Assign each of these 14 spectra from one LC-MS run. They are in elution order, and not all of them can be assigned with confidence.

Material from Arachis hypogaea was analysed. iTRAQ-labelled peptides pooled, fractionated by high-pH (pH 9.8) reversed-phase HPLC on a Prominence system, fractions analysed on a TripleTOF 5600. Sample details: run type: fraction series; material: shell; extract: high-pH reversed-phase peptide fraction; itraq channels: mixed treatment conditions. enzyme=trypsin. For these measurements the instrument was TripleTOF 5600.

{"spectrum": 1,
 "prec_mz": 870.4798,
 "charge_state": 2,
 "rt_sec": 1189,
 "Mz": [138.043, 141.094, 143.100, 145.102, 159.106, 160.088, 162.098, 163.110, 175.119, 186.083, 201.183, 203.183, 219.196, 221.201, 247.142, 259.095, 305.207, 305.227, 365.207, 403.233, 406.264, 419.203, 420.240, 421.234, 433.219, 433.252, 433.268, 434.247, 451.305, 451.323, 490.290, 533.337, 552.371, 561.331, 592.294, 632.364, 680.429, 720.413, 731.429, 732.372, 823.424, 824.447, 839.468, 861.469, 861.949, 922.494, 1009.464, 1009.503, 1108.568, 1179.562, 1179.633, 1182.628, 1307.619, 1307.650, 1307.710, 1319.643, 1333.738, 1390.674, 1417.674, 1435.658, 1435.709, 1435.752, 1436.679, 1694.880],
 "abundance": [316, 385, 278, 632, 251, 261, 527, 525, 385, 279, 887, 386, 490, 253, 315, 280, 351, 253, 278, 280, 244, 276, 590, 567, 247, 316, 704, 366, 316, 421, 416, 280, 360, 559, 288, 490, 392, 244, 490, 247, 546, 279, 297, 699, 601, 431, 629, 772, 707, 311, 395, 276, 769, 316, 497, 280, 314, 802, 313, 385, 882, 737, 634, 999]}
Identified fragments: y9 1009.503 | y10 1108.568 | b1 433.268 | prec-H2O++ 861.469 | prec-NH3++ 861.949 | b3 561.331 | b4 632.364 | b5 731.429 | b2 490.290 | y1 175.119 | y13 1307.650 | a3 533.337 | y3-NH3 419.203
Peptide matches: {"[+304.2054]-QGAAVWGGATTFNR": "probable"}
Mass error: +22.6 ppm; Stretches of unproven order: W6-N13

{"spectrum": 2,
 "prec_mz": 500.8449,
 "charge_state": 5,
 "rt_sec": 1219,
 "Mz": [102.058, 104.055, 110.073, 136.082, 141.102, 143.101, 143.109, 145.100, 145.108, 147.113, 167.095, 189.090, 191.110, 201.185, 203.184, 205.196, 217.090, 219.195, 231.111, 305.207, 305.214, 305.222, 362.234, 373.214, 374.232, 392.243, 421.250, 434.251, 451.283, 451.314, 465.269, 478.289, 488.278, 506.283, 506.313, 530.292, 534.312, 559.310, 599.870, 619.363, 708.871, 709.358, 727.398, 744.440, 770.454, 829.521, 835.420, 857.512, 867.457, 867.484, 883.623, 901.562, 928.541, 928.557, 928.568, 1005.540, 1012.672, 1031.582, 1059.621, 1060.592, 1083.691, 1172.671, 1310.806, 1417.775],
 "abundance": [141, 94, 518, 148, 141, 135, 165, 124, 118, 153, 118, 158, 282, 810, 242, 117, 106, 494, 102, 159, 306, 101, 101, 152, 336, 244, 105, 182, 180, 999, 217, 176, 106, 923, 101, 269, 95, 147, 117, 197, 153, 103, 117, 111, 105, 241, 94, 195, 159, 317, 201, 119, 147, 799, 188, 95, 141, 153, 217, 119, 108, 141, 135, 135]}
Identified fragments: y1 451.314 | b2 506.283 | Imm-H 110.073 | y5 867.484 | b1 392.243 | b3 619.363 | y5++ 434.251 | a2 478.289 | b2-H2O 488.278
Peptide matches: {"[+304.2054]-SNLSEFDDVQGHPGFDK[+304.2054]": "probable"}
Mass error: -24.4 ppm; Stretches of unproven order: S4-H12, P13-D16

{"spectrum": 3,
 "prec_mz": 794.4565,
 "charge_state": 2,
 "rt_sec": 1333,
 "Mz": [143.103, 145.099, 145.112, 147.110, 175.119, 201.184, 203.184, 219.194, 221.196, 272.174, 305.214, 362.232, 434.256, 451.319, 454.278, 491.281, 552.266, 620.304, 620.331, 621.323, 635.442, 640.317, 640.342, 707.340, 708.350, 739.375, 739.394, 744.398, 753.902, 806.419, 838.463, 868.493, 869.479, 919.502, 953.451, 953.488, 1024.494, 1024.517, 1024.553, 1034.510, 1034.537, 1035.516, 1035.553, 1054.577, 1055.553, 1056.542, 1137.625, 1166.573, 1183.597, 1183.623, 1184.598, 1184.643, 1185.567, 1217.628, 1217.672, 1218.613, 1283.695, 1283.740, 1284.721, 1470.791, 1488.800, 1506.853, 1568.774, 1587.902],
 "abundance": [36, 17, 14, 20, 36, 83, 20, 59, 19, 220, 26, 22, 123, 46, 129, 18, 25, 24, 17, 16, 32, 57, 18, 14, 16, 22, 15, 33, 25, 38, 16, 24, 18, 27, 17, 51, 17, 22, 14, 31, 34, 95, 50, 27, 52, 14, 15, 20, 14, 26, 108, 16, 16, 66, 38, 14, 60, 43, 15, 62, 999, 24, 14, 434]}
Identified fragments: b3 640.317 | b6 953.488 | y1 451.319 | y3 635.442 | intact tag 305.214 | b1 362.232 | b7 1024.517 | b5 838.463 | b4 739.394 | b8 1137.625
Peptide matches: {"[+304.2054]-GYDVVDAIK[+304.2054]": "probable"}
Mass error: -9.1 ppm; Stretches of unproven order: Y2-D3

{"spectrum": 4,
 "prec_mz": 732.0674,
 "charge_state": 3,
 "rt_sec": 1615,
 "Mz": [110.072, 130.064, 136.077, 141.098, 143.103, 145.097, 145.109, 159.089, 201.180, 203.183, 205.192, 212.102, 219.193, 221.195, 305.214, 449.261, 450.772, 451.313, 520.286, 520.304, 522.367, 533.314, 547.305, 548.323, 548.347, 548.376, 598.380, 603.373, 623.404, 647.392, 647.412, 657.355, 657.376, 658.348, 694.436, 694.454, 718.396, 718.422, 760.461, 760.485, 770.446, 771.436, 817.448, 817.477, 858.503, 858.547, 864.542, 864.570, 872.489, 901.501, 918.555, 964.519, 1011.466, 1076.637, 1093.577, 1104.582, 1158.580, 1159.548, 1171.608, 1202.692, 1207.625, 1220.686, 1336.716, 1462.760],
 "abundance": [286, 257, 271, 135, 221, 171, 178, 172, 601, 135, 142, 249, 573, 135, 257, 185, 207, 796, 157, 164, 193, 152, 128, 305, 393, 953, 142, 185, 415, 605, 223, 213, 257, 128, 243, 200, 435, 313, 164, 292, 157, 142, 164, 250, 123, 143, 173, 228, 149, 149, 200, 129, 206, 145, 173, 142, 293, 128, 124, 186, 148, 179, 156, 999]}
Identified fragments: y2 548.376 | y1 451.313 | b5 718.396 | intact tag 305.214 | b6 817.477 | b4 603.373 | b8 1093.577 | b9 1207.625 | y5 858.547
Peptide matches: {"[+304.2054]-GAGLDVFENEPNVPK[+304.2054]": "secure"}
Mass error: -4.0 ppm; Stretches of unproven order: G1-L4, F7-E8, P11-V13

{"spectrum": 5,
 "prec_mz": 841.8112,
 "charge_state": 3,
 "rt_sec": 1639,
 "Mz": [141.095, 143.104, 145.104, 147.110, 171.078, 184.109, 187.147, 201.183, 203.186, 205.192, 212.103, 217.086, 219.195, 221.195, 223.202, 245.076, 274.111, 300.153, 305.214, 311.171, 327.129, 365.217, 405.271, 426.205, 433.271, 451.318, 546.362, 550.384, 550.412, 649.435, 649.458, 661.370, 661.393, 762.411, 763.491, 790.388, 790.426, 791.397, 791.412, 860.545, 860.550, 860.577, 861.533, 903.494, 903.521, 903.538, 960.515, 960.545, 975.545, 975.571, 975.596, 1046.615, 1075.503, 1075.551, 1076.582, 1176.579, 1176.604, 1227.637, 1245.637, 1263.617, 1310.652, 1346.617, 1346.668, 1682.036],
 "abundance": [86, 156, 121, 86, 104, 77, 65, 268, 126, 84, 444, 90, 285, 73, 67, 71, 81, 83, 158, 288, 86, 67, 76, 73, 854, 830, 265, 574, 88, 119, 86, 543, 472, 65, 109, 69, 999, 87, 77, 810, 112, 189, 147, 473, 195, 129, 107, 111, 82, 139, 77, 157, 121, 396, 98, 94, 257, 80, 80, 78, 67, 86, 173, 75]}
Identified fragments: b4 790.426 | b1 433.271 | y1 451.318 | y2 550.384 | b3 661.393 | int. PN 212.103 | b7 1075.551 | int. PNV 311.171 | b2 546.362 | b8 1176.604 | b5 903.521 | b10-H2O 1346.668 | intact tag 305.214 | y7 1046.615 | y6 975.571 | y5 860.550 | b6 960.545 | y4 763.491 | int. DPN 327.129 | y3 649.458 | int. ELG 300.153 | b9-H2O 1245.637 | b9 1263.617 | int. PN-CO 184.109 | a1 405.271 | int. DE 245.076
Peptide matches: {"[+304.2054]-QLDELGDTSTLADPNVVK[+304.2054]": "secure"}
Mass error: +17.0 ppm; Stretches of unproven order: T10-L11

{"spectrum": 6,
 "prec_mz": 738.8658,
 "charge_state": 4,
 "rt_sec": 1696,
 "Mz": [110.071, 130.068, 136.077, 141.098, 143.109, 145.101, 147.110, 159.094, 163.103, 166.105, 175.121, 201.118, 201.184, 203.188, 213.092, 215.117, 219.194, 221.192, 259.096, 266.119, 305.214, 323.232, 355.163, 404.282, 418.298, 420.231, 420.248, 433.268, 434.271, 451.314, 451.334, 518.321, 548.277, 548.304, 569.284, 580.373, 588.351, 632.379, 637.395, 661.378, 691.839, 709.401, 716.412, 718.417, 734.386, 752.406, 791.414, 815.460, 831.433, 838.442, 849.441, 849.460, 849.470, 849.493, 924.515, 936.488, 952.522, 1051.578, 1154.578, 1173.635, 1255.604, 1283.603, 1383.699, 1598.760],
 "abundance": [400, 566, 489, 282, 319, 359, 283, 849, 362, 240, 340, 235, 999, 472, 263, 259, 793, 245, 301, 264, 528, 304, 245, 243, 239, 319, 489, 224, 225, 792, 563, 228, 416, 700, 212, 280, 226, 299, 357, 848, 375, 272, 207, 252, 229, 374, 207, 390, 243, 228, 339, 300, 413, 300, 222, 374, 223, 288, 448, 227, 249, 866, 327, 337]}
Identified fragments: b9 1283.603 | Imm-W 159.094 | b3 661.378 | y1 451.314 | b2 548.304 | b8 1154.578 | Imm-H 110.071 | b5 815.460 | b10++ 691.839 | y4 752.406 | y6 936.488 | y3 637.395 | b13-H2O++ 849.441 | b12-H2O 1598.760 | y5 849.460 | y4-H2O 734.386 | b1 433.268 | b6 952.522 | a6 924.515 | b8-NH3++ 569.284
Peptide matches: {"[+304.2054]-QDLPGHSDEVFSVDWSPDGEK[+304.2054]": "secure"}
Mass error: -1.9 ppm; Stretches of unproven order: P4-G5, S7-D8, F11-W15, G19-E20

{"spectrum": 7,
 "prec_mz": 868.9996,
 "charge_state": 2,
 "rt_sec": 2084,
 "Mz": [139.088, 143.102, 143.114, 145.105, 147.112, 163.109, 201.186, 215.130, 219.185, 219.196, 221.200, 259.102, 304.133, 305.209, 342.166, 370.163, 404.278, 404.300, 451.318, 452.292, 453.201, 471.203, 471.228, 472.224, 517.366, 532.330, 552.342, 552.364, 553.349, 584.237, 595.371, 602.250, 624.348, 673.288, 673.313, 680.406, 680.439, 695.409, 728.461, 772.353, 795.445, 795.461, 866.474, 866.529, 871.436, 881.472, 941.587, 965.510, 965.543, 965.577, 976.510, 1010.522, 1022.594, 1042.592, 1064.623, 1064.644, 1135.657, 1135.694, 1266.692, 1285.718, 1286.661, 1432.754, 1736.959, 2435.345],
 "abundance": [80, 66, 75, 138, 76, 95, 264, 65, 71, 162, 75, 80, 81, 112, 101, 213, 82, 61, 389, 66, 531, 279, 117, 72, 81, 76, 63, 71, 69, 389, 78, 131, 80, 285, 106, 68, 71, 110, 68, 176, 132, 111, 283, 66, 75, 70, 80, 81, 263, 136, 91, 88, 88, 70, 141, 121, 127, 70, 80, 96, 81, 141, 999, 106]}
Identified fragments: y1 451.318 | b4 695.409 | y8 1285.718 | b6 1010.522 | b8 1286.661 | b5 881.472 | y5 1042.592
Peptide matches: {"[+304.2054]-FTAAWELYK[+304.2054]": "probable"}
Mass error: +5.1 ppm; Stretches of unproven order: T2-A4, L7-Y8

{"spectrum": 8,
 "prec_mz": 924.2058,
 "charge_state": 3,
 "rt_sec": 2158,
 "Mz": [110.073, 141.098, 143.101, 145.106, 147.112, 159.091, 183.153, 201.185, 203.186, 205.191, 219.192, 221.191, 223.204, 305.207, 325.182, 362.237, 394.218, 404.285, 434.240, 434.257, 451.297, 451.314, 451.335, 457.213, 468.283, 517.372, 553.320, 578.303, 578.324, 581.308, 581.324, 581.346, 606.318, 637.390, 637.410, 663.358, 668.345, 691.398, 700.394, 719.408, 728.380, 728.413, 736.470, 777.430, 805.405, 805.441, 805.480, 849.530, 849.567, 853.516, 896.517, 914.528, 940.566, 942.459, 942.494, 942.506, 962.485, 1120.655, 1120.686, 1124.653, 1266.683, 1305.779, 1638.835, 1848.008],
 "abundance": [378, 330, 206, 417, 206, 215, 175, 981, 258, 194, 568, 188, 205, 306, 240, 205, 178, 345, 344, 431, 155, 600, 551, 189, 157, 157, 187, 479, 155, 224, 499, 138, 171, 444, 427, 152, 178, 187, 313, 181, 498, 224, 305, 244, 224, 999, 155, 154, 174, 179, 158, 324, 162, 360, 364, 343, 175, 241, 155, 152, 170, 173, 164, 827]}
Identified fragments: b5 805.441 | y1 451.314 | b3 578.303 | y2 637.390 | Imm-H 110.073 | b6 942.494 | y3 736.470 | Imm-W 159.091 | b1 362.237 | b4 691.398 | b10-H2O++ 668.345 | y4 849.567 | b9 1266.683
Peptide matches: {"[+304.2054]-GTDLNHPLNSLGNGNILVWK[+304.2054]": "probable"}
Mass error: +20.5 ppm; Stretches of unproven order: T2-D3, P7-N9, S10-I16

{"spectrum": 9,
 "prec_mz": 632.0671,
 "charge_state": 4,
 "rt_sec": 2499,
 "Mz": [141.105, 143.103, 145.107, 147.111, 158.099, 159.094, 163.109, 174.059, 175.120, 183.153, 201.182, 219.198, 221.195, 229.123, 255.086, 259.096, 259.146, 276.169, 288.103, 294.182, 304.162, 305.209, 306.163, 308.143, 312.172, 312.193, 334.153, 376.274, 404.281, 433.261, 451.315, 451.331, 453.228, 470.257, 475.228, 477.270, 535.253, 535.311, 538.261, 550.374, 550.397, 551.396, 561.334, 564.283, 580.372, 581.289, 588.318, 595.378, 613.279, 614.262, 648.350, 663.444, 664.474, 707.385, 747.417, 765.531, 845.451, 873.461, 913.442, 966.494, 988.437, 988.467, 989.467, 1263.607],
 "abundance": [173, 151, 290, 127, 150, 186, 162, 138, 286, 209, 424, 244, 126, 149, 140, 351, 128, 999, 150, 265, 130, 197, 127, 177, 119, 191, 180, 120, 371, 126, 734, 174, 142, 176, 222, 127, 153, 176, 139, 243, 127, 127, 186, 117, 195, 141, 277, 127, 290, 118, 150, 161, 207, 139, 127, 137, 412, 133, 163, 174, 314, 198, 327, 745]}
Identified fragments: y8 845.451 | b1 404.281 | y1 175.120 | y5 588.318 | y4 475.228 | b2 535.311 | b7 966.494
Peptide matches: {"[+304.2054]-VMGDTTGPVVGSQFGSLLDNAR": "probable"}
Mass error: -20.0 ppm; Stretches of unproven order: G3-G7, P8-F14, G15-L17, D19-A21

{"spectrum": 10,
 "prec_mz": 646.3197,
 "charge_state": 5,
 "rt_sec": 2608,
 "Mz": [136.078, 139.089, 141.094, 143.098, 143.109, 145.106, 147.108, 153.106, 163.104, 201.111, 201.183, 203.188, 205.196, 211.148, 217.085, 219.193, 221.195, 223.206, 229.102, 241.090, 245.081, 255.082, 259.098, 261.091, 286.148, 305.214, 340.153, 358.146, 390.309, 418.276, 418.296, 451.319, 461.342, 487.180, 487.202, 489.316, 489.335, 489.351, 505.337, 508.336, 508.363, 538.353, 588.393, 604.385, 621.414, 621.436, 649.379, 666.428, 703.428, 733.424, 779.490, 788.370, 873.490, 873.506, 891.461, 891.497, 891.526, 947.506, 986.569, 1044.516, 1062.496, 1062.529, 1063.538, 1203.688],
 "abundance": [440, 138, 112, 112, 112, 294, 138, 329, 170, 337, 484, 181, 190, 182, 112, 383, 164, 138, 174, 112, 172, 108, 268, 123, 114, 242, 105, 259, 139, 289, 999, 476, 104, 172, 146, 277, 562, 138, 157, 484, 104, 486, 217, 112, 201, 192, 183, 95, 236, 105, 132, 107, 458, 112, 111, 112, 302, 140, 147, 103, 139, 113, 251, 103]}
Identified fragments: b1 418.296 | b2 489.335 | y2 538.353 | y1 451.319 | Imm-Y 136.078 | int. PME 358.146 | intact tag 305.214 | b4 703.428 | b3 588.393 | y3-NH3 649.379 | b6 947.506 | a1 390.309 | y4 779.490 | b7 1062.529 | y5-NH3 891.497 | a2 461.342 | b7-H2O 1044.516
Peptide matches: {"[+304.2054]-LAVDEDDPLAGNYGDIPMEELQSK[+304.2054]": "probable"}
Mass error: -16.8 ppm; Stretches of unproven order: E5-D6, P8-E20, L21-Q22

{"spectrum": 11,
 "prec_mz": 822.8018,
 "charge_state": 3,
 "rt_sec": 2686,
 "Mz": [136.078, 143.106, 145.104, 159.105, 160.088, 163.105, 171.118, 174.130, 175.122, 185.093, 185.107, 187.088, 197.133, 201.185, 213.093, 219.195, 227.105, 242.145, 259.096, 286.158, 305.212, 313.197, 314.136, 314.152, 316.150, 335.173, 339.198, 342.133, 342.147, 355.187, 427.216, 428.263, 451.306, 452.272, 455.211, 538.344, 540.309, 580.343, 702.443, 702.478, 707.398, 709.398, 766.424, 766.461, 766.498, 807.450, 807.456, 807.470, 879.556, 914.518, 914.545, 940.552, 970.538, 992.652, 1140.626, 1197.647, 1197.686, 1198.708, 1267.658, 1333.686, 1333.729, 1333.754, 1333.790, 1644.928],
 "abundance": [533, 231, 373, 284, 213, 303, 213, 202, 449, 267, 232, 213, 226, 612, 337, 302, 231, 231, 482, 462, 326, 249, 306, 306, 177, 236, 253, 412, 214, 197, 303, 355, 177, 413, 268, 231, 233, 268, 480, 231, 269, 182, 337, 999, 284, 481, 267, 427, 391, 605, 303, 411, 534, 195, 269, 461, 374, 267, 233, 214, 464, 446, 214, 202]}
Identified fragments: y8 914.518 | b5 970.538 | Imm-Y 136.078 | y6 702.443 | y1 175.122 | b4 807.470 | y11 1197.686 | intact tag 305.212 | b7 1140.626 | b2 580.343
Peptide matches: {"[+304.2054]-FQQVYVAEPSVPDTISILR": "probable"}
Mass error: +14.7 ppm; Stretches of unproven order: F1-Q2, Q3-V4, V6-A7, P9-V11, P12-D13, T14-L18

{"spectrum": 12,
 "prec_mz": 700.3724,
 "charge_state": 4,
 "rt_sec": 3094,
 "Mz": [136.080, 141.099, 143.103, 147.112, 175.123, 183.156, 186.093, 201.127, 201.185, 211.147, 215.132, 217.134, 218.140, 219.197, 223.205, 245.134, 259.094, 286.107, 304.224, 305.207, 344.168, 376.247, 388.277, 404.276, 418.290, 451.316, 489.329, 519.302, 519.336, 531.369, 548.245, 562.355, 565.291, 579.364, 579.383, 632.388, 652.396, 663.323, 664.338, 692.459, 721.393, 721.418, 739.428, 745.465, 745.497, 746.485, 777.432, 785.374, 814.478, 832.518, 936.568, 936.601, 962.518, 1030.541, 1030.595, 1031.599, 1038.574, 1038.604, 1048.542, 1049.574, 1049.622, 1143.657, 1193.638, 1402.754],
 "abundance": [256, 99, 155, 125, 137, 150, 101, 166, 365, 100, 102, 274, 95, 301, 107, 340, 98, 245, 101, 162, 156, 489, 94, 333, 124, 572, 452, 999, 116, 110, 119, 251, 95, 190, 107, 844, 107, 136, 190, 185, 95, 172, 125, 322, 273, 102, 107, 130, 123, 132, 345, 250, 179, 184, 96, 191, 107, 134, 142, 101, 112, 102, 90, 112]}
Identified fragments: b1 376.247 | b2 489.329 | y5 664.338 | y19++ 1030.541 | y8 962.518 | b4-H2O 721.418 | b4 739.428 | y4-NH3 548.245 | y12 1402.754 | b3 652.396 | b7 1038.574 | y6 777.432
Peptide matches: {"[+304.2054]-AIYSIADISGTPLTEGQIVNFER": "probable"}
Mass error: -7.1 ppm; Stretches of unproven order: I5-D7, I8-T11, P12-E15, G16-Q17, V19-R23

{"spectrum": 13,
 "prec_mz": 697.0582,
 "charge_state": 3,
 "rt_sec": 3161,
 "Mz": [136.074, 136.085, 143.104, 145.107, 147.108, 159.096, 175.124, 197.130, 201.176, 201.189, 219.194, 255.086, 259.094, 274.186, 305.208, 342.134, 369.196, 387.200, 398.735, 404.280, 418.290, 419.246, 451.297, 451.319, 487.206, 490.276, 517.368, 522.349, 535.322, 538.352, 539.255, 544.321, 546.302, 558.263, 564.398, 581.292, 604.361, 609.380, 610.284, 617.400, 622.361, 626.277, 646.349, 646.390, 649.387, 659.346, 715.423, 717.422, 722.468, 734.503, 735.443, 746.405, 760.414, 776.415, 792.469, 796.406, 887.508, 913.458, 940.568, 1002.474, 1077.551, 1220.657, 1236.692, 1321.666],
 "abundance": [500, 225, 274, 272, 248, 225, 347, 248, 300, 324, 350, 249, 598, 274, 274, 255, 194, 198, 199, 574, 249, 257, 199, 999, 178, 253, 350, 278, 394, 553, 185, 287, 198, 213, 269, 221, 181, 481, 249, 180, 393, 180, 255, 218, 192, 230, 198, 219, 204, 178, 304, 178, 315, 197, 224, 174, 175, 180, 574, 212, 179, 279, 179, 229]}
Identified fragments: y1 451.319 | b1 404.280 | y2 538.352 | y3 609.380 | b2 535.322 | b3 622.361 | b4 735.443 | b8 1220.657 | b4-H2O 717.422 | y4 722.468
Peptide matches: {"[+304.2054]-VMSILNEEFLASK[+304.2054]": "secure"}
Mass error: -10.6 ppm; Stretches of unproven order: L5-E8

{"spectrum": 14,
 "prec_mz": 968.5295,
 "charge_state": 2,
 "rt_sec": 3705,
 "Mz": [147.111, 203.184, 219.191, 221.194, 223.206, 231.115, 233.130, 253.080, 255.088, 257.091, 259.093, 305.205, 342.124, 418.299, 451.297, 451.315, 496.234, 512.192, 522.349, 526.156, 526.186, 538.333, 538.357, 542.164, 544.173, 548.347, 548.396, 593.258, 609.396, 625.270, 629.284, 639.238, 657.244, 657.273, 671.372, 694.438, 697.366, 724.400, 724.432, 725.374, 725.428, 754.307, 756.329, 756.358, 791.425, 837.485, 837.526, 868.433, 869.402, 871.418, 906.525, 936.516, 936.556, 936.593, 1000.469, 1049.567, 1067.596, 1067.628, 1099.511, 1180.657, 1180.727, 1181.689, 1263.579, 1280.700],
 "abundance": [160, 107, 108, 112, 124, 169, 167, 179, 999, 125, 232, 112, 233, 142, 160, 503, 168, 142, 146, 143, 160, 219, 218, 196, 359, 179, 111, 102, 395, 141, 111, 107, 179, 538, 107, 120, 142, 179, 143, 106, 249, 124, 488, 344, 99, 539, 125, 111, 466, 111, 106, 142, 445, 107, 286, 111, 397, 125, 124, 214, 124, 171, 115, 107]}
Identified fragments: y1 451.315 | y8 1181.689 | y2 522.349 | y4 724.432 | prec-CH4SO++ 936.516 | y5 837.526 | b7 1099.511 | y6 936.593
Peptide matches: {"[+304.2054]-M[+15.9949]DSTMNVLAMAK[+304.2054]": "favoured", "[+304.2054]-MDSTM[+15.9949]NVLAMAK[+304.2054]": "outside chance"}
Same sequence; the site is what is uncertain.